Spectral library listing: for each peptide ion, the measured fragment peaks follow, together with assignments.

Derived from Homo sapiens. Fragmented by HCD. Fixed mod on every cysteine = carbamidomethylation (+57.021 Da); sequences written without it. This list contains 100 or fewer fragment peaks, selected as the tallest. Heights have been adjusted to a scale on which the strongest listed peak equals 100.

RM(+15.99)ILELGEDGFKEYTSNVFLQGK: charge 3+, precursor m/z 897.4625
120.074 3
120.082 52 immonium F
120.090 5
129.103 91 y1-H2O
130.087 8 y1-NH3
136.076 4 immonium Y
147.114 19 y1
159.093 4
159.812 3
167.353 2
173.056 5 internal DG
186.124 14 y2-H2O
203.120 3
204.135 47 y2
209.105 4
213.089 3
214.119 5 internal NV
221.468 3
230.205 3
233.165 4
234.147 4
242.152 5 internal LQ
248.115 3
290.048 3
299.221 4
301.153 3 internal SNV
302.102 5 internal GED
313.024 4
314.184 19 y3-H2O
315.168 29 y3-NH3
332.195 45 y3
405.780 7
405.829 5
410.242 5
434.247 14
445.279 32 y4
499.848 4
530.316 20 b4
565.239 5
592.349 32 y5
595.357 7 b5-CH4SO
659.358 24 b5
690.363 6
694.859 5 b12-NH3²⁺
707.377 19 y12²⁺
707.877 23 y12²⁺ iso1
708.455 6
726.883 7
735.890 24
736.880 4
748.382 5
758.876 15 b13-H2O²⁺
767.890 34 b13²⁺
772.442 22 b6
777.397 8
784.905 6
805.463 6 y7
809.424 25 y14²⁺
809.930 30 y14²⁺ iso1
829.467 6 b7
849.419 8 b14²⁺
858.118 6
865.841 7
866.924 23
867.442 5
870.125 6
870.452 16
876.129 100 prec-CH4SO³⁺
891.455 8 prec-H2O³⁺
891.790 22 prec-NH3³⁺
892.462 51
893.505 9
958.502 14 b8
972.713 5
993.541 45 y9
1000.483 30 b17²⁺
1009.533 32 b9-CH4SO
1050.026 31 b18²⁺
1066.568 16
1073.535 38 b9
1107.052 6
1115.046 6 b19-NH3²⁺
1123.557 20 b19²⁺
1130.567 33 b10
1156.610 48 y10
1180.097 9 b20²⁺
1185.635 16
1213.631 32 b11-CH4SO
1214.613 11
1230.654 6
1244.611 9
1245.137 7
1249.630 15 a11
1277.623 45 b11
1285.653 47 y11
1286.681 28
1287.649 7
1328.590 7
1414.754 6
1415.733 7
Conf.: 0.99

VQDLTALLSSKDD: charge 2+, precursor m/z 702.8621
110.071 8
117.102 19
119.499 6
120.081 52
129.102 80
130.086 11
147.113 36
159.091 8
171.113 8
173.128 10 internal LS-CO
175.119 10
187.143 88 internal LT-CO
201.123 13 internal LS
211.107 23 b2-NH3
215.138 47 internal LT
215.945 8
228.133 54 b2
244.092 19 internal QD
290.901 9
343.159 67 b3
377.163 12 y3
399.258 13 internal LTAL
464.197 20 y4
493.082 10
494.225 11
514.284 13
551.228 51 y5
618.335 12
664.311 43 y6
680.798 12
708.513 13
777.401 32 y7
848.433 22 y8
931.403 16
949.474 71 y9
997.348 35
1044.565 13
1062.566 19 y10
1110.440 39
1177.588 100 y11
1189.477 48
1190.481 58
Conf.: 0.99

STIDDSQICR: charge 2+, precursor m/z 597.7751
83.764 1
84.045 5 immonium Q-NH3
84.081 4
86.097 100 immonium L/I
88.040 5 immonium D
98.060 2
101.071 5 immonium Q
102.055 7
110.072 9
112.087 1 immonium R-NH3
116.071 16
120.081 3
129.103 6
130.087 2
136.076 8
143.081 11
147.113 7
158.092 1 y1-NH3
159.092 2
159.112 2
161.092 21 a2
171.077 9 b2-H2O
175.107 1
175.119 16 y1
183.112 2
185.164 2
187.144 9 internal TI-CO
189.087 28 b2
197.129 3 internal TI-H2O
197.744 1
201.123 30
203.102 2
212.139 2
215.137 3 internal TI
216.098 4 internal SQ
226.155 1
229.118 19
239.115 2
240.135 2
244.093 1
256.165 4
258.107 2
262.151 22
263.609 1
272.433 1
276.165 2
284.160 16 b3-H2O
310.174 1
316.156 2
318.121 4 y2-NH3
335.150 12 y2
344.146 5 internal IDD
344.657 2
358.160 5
405.212 1
417.199 2 b4
418.191 2
422.735 2
448.236 9 y3
473.702 2
487.258 1
503.733 3 y8²⁺
527.594 4
528.253 1
532.226 1 b5
535.765 5
544.276 8
545.269 2
549.305 2
576.294 7 y4
579.284 1
579.775 1
589.282 1
601.269 3
632.301 2
663.324 30 y5
688.305 10
697.053 1
700.359 2
714.342 2
761.323 2 y6-NH3
778.350 33 y6
780.350 4
835.363 6
836.363 6
844.453 2
875.367 6 y7-H2O
893.378 77 y7
919.438 2
927.474 2
931.367 2
932.385 2
964.412 4
969.402 2
1006.461 33 y8
Conf.: 0.99

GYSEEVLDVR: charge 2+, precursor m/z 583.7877
84.044 5 immonium E-H2O
84.081 29
86.097 95 immonium L/I
87.056 5
102.055 7 immonium E
110.072 21
120.081 11
129.102 21
132.834 4
136.076 38 immonium Y
147.112 6
175.119 19 y1
177.102 7
189.087 9 internal SE-CO
193.097 100 a2
193.612 9
199.071 10 internal SE-H2O
199.147 5
213.472 5
215.141 6
217.082 17 internal SE
221.092 32 b2
233.092 6
274.187 74 y2
290.114 8 b3-H2O
298.620 6
308.124 8 b3
346.121 6 internal SEE
389.212 10 y3
500.256 25
502.298 19 y4
579.283 5
601.363 29 y5
649.325 6
690.335 6
690.827 6
700.357 6
730.407 39 y6
761.349 5
787.386 8
788.414 5
859.439 7 y7
873.367 6
946.482 57 y8
952.065 6
Conf.: 0.99

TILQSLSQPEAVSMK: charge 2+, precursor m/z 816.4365
131.118 7
136.076 4
142.122 3
144.934 3
147.113 7 y1
159.091 4
163.988 3
181.349 4
182.258 3
187.144 67 a2
215.140 69 b2
242.151 34 internal LQ
278.153 6 y2
294.952 19
298.140 5 internal PEA
299.063 7
328.223 18 b3
329.184 8 internal LQS
337.184 5
355.068 11
357.066 8
365.185 38 y3
384.651 6
392.063 5
397.246 7
424.255 5
464.255 9 y4
525.300 8 b5-H2O
535.290 10 y5
618.308 5
643.825 18 y12-H2O²⁺
683.375 6
761.387 100 y7
872.417 9 y8-NH3
889.440 17 y8
934.613 9
949.214 6
968.160 6
976.477 69 y9
1049.484 6
1060.595 7
1089.563 27 y10
1130.894 6
1176.595 88 y11
1287.667 7
1304.659 26 y12
1417.735 9 y13
1418.733 11 y13 iso1
Conf.: 0.99

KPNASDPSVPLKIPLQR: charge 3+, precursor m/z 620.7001
116.071 2
120.081 4
129.103 37
136.076 3
147.114 2
167.082 4 internal PS-H2O
175.120 11 y1
181.062 2
183.150 18 internal PL-CO
185.093 5 internal PS
185.166 3
197.166 2
199.072 1
207.025 2
211.146 16 internal PL
212.104 7 internal PN
216.099 13
225.172 2
226.156 5 b2
242.188 5 internal LK
257.163 2 y4²⁺
266.152 5 internal PSV-H2O
283.142 8 internal PNA
284.162 3 internal PSV
322.189 2 b3-H2O
333.194 3
339.206 2 internal PLQ
339.241 20 internal PLK
340.203 1 b3
350.984 16
355.680 2 b7²⁺
361.246 1
370.176 2 internal PNAS
374.221 4
376.685 4
377.752 9 y6²⁺
383.267 4
388.149 2 internal NASD
390.190 4 b8-H2O²⁺
399.194 3 b8²⁺
424.333 1
434.309 4
439.724 4 b9-H2O²⁺
448.731 3 b9²⁺
452.328 15 internal PLKI
467.189 2
474.309 1 y8-NH3²⁺
482.822 69 y8²⁺
485.202 15 internal PNASD
496.289 7 y4-NH3
513.318 98 y4
532.359 6 y9²⁺
578.001 5 y16³⁺
595.288 6 b6-H2O
596.271 7 b6-NH3
613.298 51 b6
614.697 5 prec-H2O³⁺
615.029 9 prec-NH3³⁺
615.371 6
615.691 4
624.297 1
624.399 47 y11²⁺
626.403 50 y5
651.275 2
658.417 3
665.383 4 b13-H2O²⁺
667.348 1
669.301 2
674.391 8 b13²⁺
692.343 3 b7-H2O
717.458 2
725.932 2
750.345 3
754.499 47 y6
760.946 4 y14²⁺
762.351 2
765.870 6
766.376 7
768.359 6
769.372 3
779.374 31 b8-H2O
797.383 39 b8
817.965 6 y15²⁺
822.425 5
822.917 6
827.342 2
837.396 3
837.900 4
866.496 12 y16²⁺
867.599 17
868.442 8
869.459 3
878.442 14 b9-H2O
880.428 1
896.453 68 b9
947.605 2 y8-NH3
964.637 100 y8
1030.542 4
1106.595 10 b11
1247.789 5 y11
Conf.: 0.99